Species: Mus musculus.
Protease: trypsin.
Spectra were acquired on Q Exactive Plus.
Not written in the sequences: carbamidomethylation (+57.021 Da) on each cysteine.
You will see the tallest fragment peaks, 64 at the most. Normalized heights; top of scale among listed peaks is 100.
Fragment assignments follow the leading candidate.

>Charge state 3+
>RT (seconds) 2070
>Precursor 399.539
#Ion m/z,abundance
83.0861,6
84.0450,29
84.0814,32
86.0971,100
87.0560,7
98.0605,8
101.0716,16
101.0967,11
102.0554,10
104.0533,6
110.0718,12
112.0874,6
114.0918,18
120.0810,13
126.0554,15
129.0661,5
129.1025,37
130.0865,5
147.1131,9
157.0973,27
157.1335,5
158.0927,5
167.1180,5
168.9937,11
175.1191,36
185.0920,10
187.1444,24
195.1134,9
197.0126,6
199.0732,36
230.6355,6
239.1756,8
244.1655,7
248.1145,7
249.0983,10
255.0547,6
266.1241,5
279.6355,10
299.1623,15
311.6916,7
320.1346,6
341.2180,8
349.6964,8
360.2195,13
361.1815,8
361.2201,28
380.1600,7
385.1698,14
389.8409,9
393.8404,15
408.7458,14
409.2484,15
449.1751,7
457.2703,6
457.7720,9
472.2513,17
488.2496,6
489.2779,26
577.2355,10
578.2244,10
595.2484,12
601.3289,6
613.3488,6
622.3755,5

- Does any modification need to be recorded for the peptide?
  No reportable modification.

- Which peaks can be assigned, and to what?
  y1 +R at 175.1191, y3 +SV at 361.2201, y4 +Q at 489.2779, b2 +QH at 266.1241, b5 +AEE at 595.2484, y1-17 at 158.0927, y4-17 at 472.2513, b2-18 at 248.1145, b2-17 at 249.0983, b3-17 at 320.1346, b4-17 at 449.1751, b5-18 at 577.2355, b5-17 at 578.2244, a1 at 101.0716, imm(E-18) at 84.0450, imm(L/I) at 86.0971, imm(E) at 102.0554, imm(H) at 110.0718, imm(R-17) at 112.0874

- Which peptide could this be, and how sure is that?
  QHAEELQSVR
Reliability: secure, 99%

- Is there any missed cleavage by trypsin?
  There are none.

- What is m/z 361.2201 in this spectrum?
  The identity of the m/z 361.2201 peak is y3: the last 3 residues (SVR), charge 1+.